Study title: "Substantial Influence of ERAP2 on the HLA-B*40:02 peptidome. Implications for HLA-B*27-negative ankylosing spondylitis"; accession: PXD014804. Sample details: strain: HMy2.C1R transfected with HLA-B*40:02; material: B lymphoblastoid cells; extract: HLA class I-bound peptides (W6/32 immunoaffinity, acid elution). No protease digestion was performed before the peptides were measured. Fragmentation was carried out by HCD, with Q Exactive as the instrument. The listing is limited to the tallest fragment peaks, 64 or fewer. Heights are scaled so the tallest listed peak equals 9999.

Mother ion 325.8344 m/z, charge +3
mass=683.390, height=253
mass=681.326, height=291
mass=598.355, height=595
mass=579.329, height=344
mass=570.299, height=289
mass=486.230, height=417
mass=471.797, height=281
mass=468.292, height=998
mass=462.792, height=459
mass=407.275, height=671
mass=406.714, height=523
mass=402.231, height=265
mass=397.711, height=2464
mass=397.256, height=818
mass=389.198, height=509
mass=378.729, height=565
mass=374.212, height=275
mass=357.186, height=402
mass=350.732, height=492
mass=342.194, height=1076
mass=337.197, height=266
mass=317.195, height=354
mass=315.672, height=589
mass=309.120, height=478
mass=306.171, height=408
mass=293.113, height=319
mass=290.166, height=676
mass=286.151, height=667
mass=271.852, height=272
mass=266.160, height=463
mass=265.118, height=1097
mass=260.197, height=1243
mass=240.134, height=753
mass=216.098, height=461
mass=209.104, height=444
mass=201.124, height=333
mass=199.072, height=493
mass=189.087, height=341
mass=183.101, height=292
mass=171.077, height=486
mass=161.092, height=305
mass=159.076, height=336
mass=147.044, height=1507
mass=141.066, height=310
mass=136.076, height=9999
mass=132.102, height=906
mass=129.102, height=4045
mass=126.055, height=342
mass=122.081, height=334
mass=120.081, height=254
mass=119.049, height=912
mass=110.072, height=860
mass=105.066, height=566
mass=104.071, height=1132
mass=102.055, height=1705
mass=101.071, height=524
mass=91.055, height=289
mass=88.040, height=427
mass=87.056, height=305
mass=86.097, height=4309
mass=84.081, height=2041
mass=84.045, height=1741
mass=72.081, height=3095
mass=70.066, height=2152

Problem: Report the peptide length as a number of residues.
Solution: Residues: 8.

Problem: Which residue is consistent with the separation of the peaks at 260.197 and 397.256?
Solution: Measured gap 137.059 versus residue mass 137.059: a match to histidine (H).

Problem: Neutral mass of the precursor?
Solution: 974.481 Da, i.e. (m/z − 1.00728) × 3.

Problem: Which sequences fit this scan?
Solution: YESQAHKL (99%)

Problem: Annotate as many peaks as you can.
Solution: 136.076 -> immonium Y | 86.097 -> immonium L/I | 397.711 -> y(7)-H2O++ | 84.081 -> immonium K-NH3 | 84.045 -> immonium E-H2O | 102.055 -> immonium E | 260.197 -> y(2) | 265.118 -> a(2) | 342.194 -> y(6)++ | 468.292 -> y(4) | 132.102 -> y(1) | 110.072 -> immonium H | 397.256 -> y(3) | 290.166 -> y(5)-NH3++ | 101.071 -> immonium Q | 406.714 -> y(7)++ | 266.160 -> HK internal | 216.098 -> SQ internal | 209.104 -> AH internal | 579.329 -> y(5)-NH3 | 293.113 -> b(2) | 337.197 -> AHK internal | 683.390 -> y(6)